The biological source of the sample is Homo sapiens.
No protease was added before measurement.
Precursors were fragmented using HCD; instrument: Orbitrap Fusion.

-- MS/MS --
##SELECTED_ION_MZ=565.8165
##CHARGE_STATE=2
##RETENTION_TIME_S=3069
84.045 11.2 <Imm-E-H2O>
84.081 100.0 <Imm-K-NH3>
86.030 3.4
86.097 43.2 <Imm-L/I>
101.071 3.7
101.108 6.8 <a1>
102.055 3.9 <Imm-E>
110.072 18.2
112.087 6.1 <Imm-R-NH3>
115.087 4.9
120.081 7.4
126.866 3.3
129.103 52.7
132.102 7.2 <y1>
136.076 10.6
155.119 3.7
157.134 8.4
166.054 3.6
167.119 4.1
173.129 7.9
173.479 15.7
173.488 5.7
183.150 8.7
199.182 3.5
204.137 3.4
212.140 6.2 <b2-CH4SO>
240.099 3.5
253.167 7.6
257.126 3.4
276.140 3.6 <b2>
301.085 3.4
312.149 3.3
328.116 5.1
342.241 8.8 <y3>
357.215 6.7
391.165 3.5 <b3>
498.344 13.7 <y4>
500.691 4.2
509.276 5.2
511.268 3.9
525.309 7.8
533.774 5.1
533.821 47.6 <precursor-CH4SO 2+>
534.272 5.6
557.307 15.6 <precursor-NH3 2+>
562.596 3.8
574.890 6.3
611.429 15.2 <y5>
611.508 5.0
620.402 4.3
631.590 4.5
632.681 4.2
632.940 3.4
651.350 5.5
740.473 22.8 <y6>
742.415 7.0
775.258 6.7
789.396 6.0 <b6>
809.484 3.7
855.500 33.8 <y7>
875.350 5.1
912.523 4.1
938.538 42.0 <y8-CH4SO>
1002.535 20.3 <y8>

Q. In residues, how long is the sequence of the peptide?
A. Peptide length = 9 residues.

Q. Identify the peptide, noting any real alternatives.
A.
1) KM(ox)DELRPLI, confident

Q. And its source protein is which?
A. Noelin (OLFM1, Q99784), residues 157 to 165.

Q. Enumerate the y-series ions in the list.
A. y1, y3, y4, y5, y6, y7 and y8.

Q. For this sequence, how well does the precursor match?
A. Calculated m/z: 565.8155; error: +1.7 ppm.

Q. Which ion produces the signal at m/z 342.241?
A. The annotation at m/z 342.241 is y3, which stands for the last 3 residues (PLI), charge 1+.